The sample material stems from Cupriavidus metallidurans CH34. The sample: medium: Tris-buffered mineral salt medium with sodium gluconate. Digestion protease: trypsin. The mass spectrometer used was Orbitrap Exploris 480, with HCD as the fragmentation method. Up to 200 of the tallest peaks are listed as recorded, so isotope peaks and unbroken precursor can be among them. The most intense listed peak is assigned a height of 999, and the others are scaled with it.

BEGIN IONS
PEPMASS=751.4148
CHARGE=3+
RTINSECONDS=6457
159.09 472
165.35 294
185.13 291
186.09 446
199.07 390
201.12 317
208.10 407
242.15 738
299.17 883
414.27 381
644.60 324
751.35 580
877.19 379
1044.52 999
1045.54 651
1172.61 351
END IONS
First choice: LQGLAIGQIWKPDTTDTPVAK
Estimated probability: 0.90
Mods: none; Elemental formula: C102H166N26O31; Mass error: +0.6 ppm; Taxon: Cupriavidus metallidurans
Fragment annotation: 159.09 immonium W; 185.13 internal LA; 186.09 internal QG; 201.12 y_2-NH3; 242.15 b_2; 299.17 b_3; 414.27 y_4; 1044.52 y_10; 1172.61 y_11